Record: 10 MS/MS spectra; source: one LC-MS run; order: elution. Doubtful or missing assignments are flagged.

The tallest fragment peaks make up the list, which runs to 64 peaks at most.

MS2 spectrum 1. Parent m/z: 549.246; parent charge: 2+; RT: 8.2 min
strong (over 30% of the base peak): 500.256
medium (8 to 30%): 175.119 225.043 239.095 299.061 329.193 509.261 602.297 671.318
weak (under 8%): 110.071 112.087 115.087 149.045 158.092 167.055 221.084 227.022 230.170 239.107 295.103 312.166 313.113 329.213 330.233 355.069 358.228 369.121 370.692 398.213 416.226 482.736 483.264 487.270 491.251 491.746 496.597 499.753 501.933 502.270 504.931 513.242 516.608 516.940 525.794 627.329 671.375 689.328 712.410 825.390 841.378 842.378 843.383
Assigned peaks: 112.09 [imm R-NH3] | 158.09 [y1-NH3] | 175.12 [y1] | 230.17 [cleaved tag] | 312.17 [y3-NH3] | 329.19 [y3] | 330.23 [a1] | 358.23 [b1] | 398.21 [y4-H3PO4] | 487.27 [b2] | 500.26 [parent-H3PO4(2+)] | 513.24 [y5-H3PO4] | 602.30 [b3] | 671.32 [b4-H3PO4] | 825.39 [b6-H3PO4]
Leading candidate: [TMT6plex]-QEDS[Phospho]PGR
Assignment confidence: 98%
Other possibilities: none close
Chemical formula: C38[13C]4H70N12[15N]O19P
Theoretical neutral mass: 1096.4753 Da
Matched intensity: 57%
Cleavages seen: 5 of 6

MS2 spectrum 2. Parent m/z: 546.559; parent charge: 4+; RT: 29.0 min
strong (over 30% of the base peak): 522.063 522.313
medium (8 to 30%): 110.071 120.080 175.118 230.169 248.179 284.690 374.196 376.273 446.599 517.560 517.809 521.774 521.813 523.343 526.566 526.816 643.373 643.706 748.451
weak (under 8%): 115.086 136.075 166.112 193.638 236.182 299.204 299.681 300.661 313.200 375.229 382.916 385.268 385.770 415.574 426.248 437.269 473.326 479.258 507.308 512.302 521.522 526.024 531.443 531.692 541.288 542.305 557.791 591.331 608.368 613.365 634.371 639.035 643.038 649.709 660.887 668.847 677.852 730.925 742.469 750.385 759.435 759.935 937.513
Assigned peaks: 120.08 [imm F] | 193.64 [b1(2+)] | 230.17 [cleaved tag] | 284.69 [b3-H3PO4(2+)] | 313.20 [b4-H3PO4(2+)] | 376.27 [y1] | 426.25 [b6-H3PO4(2+)] | 479.26 [b8(3+)] | 522.06 [parent-H3PO4(4+)] | 522.31 [parent-H3PO4(4+) 13C] | 523.34 [y2] | 542.31 [parent-NH3(4+)] | 634.37 [y3-NH3] | 730.93 [y8(2+)] | 748.45 [y4] | 759.44 [y9(2+)] | 759.94 [y9(2+) 13C]
Leading candidate: [TMT6plex]-RIS[Phospho]GPEK[TMT6plex]EPQFK[TMT6plex]
Assignment confidence: 99%
Other possibilities: none close
Chemical formula: C87[13C]12H163N21[15N]3O28P
Theoretical neutral mass: 2182.2120 Da
Matched intensity: 50%
Cleavages seen: 6 of 11

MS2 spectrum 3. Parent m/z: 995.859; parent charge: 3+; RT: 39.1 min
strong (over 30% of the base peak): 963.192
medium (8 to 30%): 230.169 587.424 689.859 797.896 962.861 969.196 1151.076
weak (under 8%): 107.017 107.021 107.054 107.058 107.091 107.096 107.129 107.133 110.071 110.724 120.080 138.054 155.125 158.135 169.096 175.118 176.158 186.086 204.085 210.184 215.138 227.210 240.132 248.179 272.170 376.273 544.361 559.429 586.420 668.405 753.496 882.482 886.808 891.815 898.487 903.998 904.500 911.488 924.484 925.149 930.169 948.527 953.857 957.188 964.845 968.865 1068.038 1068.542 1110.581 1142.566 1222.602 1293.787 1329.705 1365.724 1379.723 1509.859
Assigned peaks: 215.14 [y2] | 230.17 [cleaved tag] | 559.43 [a1] | 587.42 [b1] | 668.41 [y6] | 689.86 [y11(2+)] | 753.50 [b3-H3PO4] | 797.90 [y13(2+)] | 963.19 [parent-H3PO4(3+)] | 1068.04 [y18(2+)] | 1068.54 [y18(2+) 13C] | 1110.58 [b15-H3PO4(2+)] | 1222.60 [y10] | 1293.79 [b8-H3PO4] | 1509.86 [b10-H3PO4]
Leading candidate: [TMT6plex]-K[TMT6plex]PS[Phospho]LQIADTDRNNYYPISRPV
Assignment confidence: 90%
Other possibilities: none close
Chemical formula: C124[13C]8H212N33[15N]2O41P
Theoretical neutral mass: 2984.5527 Da
Matched intensity: 53%
Cleavages seen: 7 of 20

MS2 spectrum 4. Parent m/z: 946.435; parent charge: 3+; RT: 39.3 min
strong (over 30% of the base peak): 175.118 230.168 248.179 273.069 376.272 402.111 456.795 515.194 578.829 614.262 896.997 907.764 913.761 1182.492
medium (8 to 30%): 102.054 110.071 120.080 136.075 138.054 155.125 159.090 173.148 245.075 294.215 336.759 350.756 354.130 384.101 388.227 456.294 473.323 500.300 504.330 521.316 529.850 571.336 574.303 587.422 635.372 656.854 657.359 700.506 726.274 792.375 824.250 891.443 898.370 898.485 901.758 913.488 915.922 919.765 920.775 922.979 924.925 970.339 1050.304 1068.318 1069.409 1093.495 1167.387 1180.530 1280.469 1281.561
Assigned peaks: 102.05 [imm E] | 159.09 [imm W] | 175.12 [y1] | 230.17 [cleaved tag] | 294.22 [b1(2+)] | 350.76 [b2(2+)] | 388.23 [y3] | 456.80 [b4(2+)] | 521.32 [b5(2+)] | 574.30 [y4] | 578.83 [b6(2+)] | 587.42 [b1] | 656.85 [b8-H3PO4(2+)] | 657.36 [b8-H3PO4(2+) 13C] | 700.51 [b2] | 792.38 [y6] | 891.44 [y7] | 913.76 [parent-H3PO4(3+)] | 924.93 [b13-H3PO4(2+)] | 1093.50 [y9] | 1180.53 [y10]
Leading candidate: [TMT6plex]-K[TMT6plex]LPDEDS[Phospho]SC[Carbamidomethyl]SSSDVSMWVNR
Assignment confidence: 50%
Other possibilities: [TMT6plex]-K[TMT6plex]LPDEDSS[Phospho]C[Carbamidomethyl]SSSDVSMWVNR (40%); [TMT6plex]-K[TMT6plex]LPDEDSSC[Carbamidomethyl]S[Phospho]SSDVSMWVNR (5%)
The fragments leave the site open.

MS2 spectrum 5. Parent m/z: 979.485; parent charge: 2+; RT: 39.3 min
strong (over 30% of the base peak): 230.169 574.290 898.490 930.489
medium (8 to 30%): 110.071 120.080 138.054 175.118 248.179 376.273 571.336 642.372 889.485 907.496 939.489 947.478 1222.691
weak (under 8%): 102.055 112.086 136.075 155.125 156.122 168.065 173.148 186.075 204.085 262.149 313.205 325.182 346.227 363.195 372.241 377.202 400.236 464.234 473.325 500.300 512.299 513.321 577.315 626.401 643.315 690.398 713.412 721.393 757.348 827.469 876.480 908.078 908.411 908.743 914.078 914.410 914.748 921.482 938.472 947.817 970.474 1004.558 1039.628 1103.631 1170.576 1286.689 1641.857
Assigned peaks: 112.09 [imm R-NH3] | 175.12 [y1] | 230.17 [cleaved tag] | 262.15 [y2] | 363.20 [y3] | 377.20 [b1] | 400.24 [b2-CH4SO] | 464.23 [b2] | 513.32 [b3-CH4SO] | 574.29 [y5] | 577.32 [b3] | 626.40 [b4-CH4SO] | 643.32 [y6-H3PO4] | 690.40 [b4] | 757.35 [y7-H3PO4] | 930.49 [parent-H3PO4(2+)] | 947.48 [parent-CH4SO(2+)] | 970.47 [parent-H2O(2+)] | 1004.56 [b7] | 1039.63 [b8-CH4SO] | 1103.63 [b8] | 1170.58 [y11-H3PO4] | 1286.69 [b10-H3PO4]
Leading candidate: [TMT6plex]-M[Oxidation]SIISNLVNS[Phospho]PNTSR
Assignment confidence: 99%
Other possibilities: none close
Chemical formula: C75[13C]4H138N22[15N]O30PS
Theoretical neutral mass: 1956.9543 Da
Matched intensity: 40%
Cleavages seen: 10 of 14

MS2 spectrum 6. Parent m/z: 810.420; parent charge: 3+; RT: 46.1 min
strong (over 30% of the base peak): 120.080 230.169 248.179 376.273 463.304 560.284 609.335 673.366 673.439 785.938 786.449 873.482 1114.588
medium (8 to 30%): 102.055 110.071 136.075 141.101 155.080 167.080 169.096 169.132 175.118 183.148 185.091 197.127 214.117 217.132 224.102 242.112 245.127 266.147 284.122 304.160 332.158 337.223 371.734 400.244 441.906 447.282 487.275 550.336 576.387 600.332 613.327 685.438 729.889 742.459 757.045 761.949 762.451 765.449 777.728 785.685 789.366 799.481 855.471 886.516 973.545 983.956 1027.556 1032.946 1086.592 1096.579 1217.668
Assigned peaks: 120.08 [imm F] | 155.08 [internal PG] | 167.08 [internal SP-H2O] | 185.09 [internal SP] | 217.13 [internal PF-CO] | 224.10 [internal SPG-H2O] | 230.17 [cleaved tag] | 242.11 [internal SPG] | 245.13 [internal PF] | 332.16 [internal SPF] | 337.22 [y4(2+)] | 371.73 [y5-H3PO4(2+)] | 376.27 [y1] | 400.24 [y6-H3PO4(2+)] | 463.30 [y2] | 487.28 [y8-H3PO4(2+)] | 560.28 [b3] | 576.39 [y3] | 609.34 [y10-H3PO4(2+)] | 673.37 [b4] | 673.44 [y4] | 729.89 [y13-H3PO4(2+)] | 742.46 [y5-H3PO4] | 786.45 [b5] | 799.48 [y6-H3PO4] | 855.47 [b6-H2O] | 873.48 [b6] | 886.52 [y7-H3PO4] | 973.55 [y8-H3PO4] | 1027.56 [b8] | 1086.59 [a9] | 1096.58 [b9-H2O] | 1114.59 [b9] | 1217.67 [y10-H3PO4]
Leading candidate: [TMT6plex]-SQDLLSPGSPFSSGS[Phospho]PLSK[TMT6plex]
Assignment confidence: 99%
Other possibilities: none close
Chemical formula: C98[13C]8H172N23[15N]2O37P
Theoretical neutral mass: 2428.2293 Da
Matched intensity: 70%
Cleavages seen: 10 of 18

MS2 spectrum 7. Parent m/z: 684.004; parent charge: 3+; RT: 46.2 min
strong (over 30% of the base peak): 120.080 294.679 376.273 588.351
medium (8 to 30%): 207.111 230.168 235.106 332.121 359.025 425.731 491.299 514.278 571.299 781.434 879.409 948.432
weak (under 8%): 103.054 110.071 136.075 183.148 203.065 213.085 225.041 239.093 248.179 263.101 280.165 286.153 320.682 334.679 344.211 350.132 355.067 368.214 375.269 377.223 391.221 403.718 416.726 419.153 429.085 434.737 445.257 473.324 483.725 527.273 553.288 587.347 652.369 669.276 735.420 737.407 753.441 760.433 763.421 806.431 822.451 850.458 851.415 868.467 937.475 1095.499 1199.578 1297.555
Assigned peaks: 120.08 [imm F] | 203.07 [internal DS] | 207.11 [internal SF-CO] | 213.09 [internal PD] | 230.17 [cleaved tag] | 235.11 [internal SF] | 263.10 [internal FD] | 294.68 [y3(2+)] | 332.12 [internal SFD-H2O] | 344.21 [b1] | 350.13 [internal SFD] | 368.21 [y4(2+)] | 376.27 [y1] | 445.26 [b2] | 491.30 [y2] | 514.28 [b3-H3PO4] | 571.30 [b4-H3PO4] | 588.35 [y3] | 669.28 [b4] | 735.42 [y4] | 781.43 [b6-H3PO4] | 822.45 [y5] | 851.42 [a6] | 868.47 [b7-H3PO4] | 879.41 [b6] | 937.48 [y6] | 948.43 [b7-H2O] | 1095.50 [b8-H2O] | 1297.56 [b10-H2O]
Leading candidate: [TMT6plex]-NTS[Phospho]GPLSFDSFPDK[TMT6plex]
Assignment confidence: 98%
Other possibilities: none close
Chemical formula: C83[13C]8H139N18[15N]2O31P
Theoretical neutral mass: 2048.9862 Da
Matched intensity: 74%
Cleavages seen: 10 of 13

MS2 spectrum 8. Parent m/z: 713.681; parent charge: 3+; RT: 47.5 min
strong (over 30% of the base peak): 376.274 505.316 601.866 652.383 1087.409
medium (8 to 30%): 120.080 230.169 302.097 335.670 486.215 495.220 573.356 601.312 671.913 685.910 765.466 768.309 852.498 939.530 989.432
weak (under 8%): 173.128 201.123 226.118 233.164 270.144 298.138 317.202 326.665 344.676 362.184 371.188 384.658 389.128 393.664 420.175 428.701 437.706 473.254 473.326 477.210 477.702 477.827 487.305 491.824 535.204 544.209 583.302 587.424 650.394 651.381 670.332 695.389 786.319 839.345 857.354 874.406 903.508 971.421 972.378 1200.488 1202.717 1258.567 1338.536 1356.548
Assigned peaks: 120.08 [imm F] | 173.13 [internal LS-CO] | 201.12 [internal LS] | 230.17 [cleaved tag] | 302.10 [internal ADD] | 317.20 [b1] | 376.27 [y1] | 389.13 [internal SADD] | 473.25 [b3-H3PO4] | 487.31 [y2-H2O] | 505.32 [y2] | 601.31 [b4-H3PO4] | 652.38 [y3] | 765.47 [y4] | 768.31 [b5-H2O] | 786.32 [b5] | 839.35 [b6-H2O] | 852.50 [y5] | 857.35 [b6] | 874.41 [b7-H3PO4] | 939.53 [y6] | 972.38 [b7] | 989.43 [b8-H3PO4] | 1087.41 [b8] | 1200.49 [b9] | 1356.55 [b11-H2O]
Leading candidate: [TMT6plex]-SSS[Phospho]QSADDLSSLFEK[TMT6plex]
Assignment confidence: 60%
Other possibilities: [TMT6plex]-SS[Phospho]SQSADDLSSLFEK[TMT6plex] (35%)
The fragments leave the site open.

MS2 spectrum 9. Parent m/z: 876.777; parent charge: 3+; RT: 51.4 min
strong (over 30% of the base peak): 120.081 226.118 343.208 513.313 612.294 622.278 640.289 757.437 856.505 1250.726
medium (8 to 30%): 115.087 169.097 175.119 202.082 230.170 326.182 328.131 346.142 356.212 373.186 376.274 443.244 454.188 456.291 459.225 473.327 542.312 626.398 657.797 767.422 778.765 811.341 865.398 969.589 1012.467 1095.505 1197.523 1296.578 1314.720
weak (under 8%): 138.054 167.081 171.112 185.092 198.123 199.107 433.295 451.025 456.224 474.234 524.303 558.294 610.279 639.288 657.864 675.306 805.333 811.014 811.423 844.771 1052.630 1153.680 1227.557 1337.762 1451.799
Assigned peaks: 120.08 [imm F] | 167.08 [internal SP-H2O] | 169.10 [internal PA] | 171.11 [internal IG] | 175.12 [y1] | 185.09 [internal SP] | 198.12 [internal PQ-CO] | 199.11 [internal PT] | 202.08 [internal NS] | 226.12 [internal PQ] | 230.17 [cleaved tag] | 326.18 [y3-NH3] | 328.13 [internal PTM[Oxidation]-H2O] | 343.21 [y3] | 346.14 [internal PTM[Oxidation]] | 356.21 [b2-H3PO4] | 373.19 [internal PQF] | 443.24 [b3-H3PO4] | 454.19 [b2] | 456.29 [y4] | 459.23 [internal PTM[Oxidation]I] | 474.23 [internal PQFT] | 513.31 [y5] | 542.31 [b4-H3PO4] | 558.29 [internal PTM[Oxidation]IV] | 612.29 [a4] | 622.28 [b4-H2O] | 626.40 [y6] | 640.29 [b4] | 657.86 [y12(2+)] | 675.31 [internal PQFTNS] | 757.44 [y7] | 767.42 [b6-H3PO4] | 856.51 [y8] | 865.40 [b6] | 969.59 [y9] | 1012.47 [b7] | 1052.63 [y10-CH4SO] | 1095.51 [b8-H2O] | 1153.68 [y11-CH4SO] | 1227.56 [b9] | 1250.73 [y12-CH4SO] | 1296.58 [b10-H2O] | 1314.72 [y12] | 1337.76 [y13-CH4SO] | 1451.80 [y14-CH4SO]
Leading candidate: [TMT6plex]-GS[Phospho]SVPQFTNSPTM[Oxidation]IVMIGLPAR
Assignment confidence: 98%
Other possibilities: none close
Chemical formula: C109[13C]4H188N28[15N]O36PS2
Theoretical neutral mass: 2627.3055 Da
Matched intensity: 85%
Cleavages seen: 14 of 21

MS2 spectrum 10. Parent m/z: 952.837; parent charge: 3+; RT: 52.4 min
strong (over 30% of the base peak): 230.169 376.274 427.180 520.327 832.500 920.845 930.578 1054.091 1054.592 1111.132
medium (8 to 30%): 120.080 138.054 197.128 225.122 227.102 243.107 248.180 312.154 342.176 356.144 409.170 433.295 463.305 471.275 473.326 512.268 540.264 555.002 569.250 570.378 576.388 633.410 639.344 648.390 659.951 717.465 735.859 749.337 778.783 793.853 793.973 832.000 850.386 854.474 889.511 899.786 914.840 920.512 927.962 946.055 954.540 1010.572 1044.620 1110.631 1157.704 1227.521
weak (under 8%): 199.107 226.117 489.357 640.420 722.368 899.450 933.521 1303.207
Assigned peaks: 230.17 [cleaved tag] | 342.18 [internal VQN] | 376.27 [y1] | 463.31 [y2] | 471.28 [b3-H3PO4] | 520.33 [y3] | 569.25 [b3] | 633.41 [y4] | 639.34 [internal PTVQNV] | 749.34 [b5-H2O] | 850.39 [b6-H3PO4] | 930.58 [y7] | 946.06 [y16-H2O(2+)] | 1044.62 [y8] | 1157.70 [y9] | 1227.52 [b9-H2O]
Leading candidate: [TMT6plex]-SAT[Phospho]PTT[Phospho]PTVQNVLINPSLIGSK[TMT6plex]
Assignment confidence: 55%
Other possibilities: [TMT6plex]-SAT[Phospho]PT[Phospho]TPTVQNVLINPSLIGSK[TMT6plex] (20%); [TMT6plex]-S[Phospho]ATPTT[Phospho]PTVQNVLINPSLIGSK[TMT6plex] (5%)
The fragments leave the site open.

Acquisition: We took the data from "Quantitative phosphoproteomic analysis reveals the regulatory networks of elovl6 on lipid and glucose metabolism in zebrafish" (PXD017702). In terms of species, the sample is from Danio rerio. The protease used was trypsin. The fragmentation method was HCD, and the measurements were made on Q Exactive Plus.